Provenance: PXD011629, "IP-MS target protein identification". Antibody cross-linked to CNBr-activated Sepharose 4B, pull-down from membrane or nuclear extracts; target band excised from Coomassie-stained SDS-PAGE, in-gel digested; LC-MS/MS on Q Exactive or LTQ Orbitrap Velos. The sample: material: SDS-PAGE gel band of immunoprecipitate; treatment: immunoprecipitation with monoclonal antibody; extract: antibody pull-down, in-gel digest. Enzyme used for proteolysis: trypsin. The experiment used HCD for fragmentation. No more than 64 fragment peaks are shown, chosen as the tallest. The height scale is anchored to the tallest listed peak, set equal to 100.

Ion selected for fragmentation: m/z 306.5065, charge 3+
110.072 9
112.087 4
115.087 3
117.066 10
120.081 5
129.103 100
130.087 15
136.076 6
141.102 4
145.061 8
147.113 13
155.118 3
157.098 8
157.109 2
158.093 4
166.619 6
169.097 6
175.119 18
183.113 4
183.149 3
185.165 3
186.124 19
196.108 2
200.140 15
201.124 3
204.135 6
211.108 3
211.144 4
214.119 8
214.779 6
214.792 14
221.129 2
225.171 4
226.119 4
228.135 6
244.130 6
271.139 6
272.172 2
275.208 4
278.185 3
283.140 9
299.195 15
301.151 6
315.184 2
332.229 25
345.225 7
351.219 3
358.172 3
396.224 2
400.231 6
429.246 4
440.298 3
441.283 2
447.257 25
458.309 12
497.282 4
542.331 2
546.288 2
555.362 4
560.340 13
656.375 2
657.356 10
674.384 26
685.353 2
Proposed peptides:
#1 SGVNLDGKK [0.99]
Chemical formula: C38H68N12O14 | Mass error: -0.1 ppm | Protein's organism: Homo sapiens
Peak identities:
117.066: a2
129.103: y1-H2O
130.087: y1-NH3
145.061: b2
147.113: y1
166.619: y3^2
226.119: b3-H2O
244.130: b3
271.139: internal GVN
275.208: y2
301.151: internal DGK
332.229: y3
358.172: b4
429.246: y4-H2O
447.257: y4
542.331: y5-H2O
560.340: y5
656.375: y6-H2O
657.356: y6-NH3
674.384: y6